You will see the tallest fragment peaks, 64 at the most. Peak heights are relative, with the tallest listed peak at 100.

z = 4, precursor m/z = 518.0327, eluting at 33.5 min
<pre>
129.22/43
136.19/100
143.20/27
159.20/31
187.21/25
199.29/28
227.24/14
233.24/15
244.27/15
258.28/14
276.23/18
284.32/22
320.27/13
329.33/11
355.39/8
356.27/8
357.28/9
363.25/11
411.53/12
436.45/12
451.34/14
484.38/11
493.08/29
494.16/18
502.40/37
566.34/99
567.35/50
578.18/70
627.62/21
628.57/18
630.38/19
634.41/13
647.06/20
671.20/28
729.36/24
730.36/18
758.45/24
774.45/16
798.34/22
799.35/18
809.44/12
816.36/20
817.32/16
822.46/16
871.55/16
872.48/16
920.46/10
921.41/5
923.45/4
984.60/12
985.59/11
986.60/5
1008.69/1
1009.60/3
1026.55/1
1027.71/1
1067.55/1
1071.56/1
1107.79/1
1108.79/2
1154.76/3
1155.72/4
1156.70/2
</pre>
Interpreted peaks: y2 +EK 276.23, y5 +KPE 630.38, y6 +K 758.45, y7 +I 871.55, y7^2 436.45, y8 +L 984.60, y8^2 493.08, y10 +GI 1154.76, y10^2 578.18, y11^2 +V 627.62, y12^2 +S 671.20, b2 +RY 320.27, b3 +M 451.34, b4 +D 566.34, b5 +Y 729.36, b6 +S 816.36, y2-H2O 258.28, b6-H2O 798.34, a1 or y1-H2O 129.22, y4 or y13^3 502.40, Imm-Y 136.19
Ranking:
1) RYMDYSVGILIKKPEEK, probability 99%
Mods: none
Cleavages seen: 11 of 16
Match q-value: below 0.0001
Protein match: Glutamate receptor ionotropic, delta-1 (Grid1, Q61627)
Position in protein: 535-551
Taxon: Mus musculus

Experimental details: The material is from Mus musculus. Conditions of this sample: strain: Swiss; material: brain synaptic membrane fraction; time: postnatal day 15; extract: immunoprecipitation, on-bead tryptic digest. The protein sample was treated with trypsin for digestion. Instrument used: Orbitrap Fusion Lumos. Fragmentation used: HCD. The fragment scans are low resolution (about ±0.5 m/z).